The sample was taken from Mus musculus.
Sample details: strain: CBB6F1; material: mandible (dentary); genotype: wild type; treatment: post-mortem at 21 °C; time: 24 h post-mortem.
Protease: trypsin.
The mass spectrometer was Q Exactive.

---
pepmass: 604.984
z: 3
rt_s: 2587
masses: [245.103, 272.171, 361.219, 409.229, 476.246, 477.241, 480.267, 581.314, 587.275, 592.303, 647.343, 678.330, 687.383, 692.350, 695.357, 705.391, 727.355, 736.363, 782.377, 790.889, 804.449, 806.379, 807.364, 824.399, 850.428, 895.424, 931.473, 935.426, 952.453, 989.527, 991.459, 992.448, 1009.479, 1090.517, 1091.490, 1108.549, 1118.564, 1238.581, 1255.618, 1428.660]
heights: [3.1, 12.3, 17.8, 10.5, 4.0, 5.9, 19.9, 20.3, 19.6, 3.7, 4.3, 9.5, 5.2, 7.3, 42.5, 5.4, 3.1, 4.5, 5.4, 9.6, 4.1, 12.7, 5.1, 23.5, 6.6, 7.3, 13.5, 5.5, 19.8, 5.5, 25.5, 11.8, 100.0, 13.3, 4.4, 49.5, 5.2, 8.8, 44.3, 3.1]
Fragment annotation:
m/z 272.17: y2
m/z 409.23: y3
m/z 480.27: y4
m/z 581.31: y5
m/z 695.36: y6
m/z 824.40: y7
m/z 952.45: y9
m/z 1009.48: y10
m/z 1108.55: y11
m/z 1255.62: y12
m/z 850.43: y16²⁺
m/z 705.39: b6
m/z 678.33: y6-NH3
m/z 935.43: y9-NH3
m/z 991.46: y10-H2O
m/z 992.45: y10-NH3
m/z 1238.58: y12-NH3
m/z 727.36: y14-NH3²⁺
m/z 687.38: b6-H2O
Assignment: LTQSKFVGGAENTAHPR
Certainty: secure
Mods: none; Share of listed intensity explained: 73%; Order not shown by the fragments: T2-K5, G9-A10, P16-R17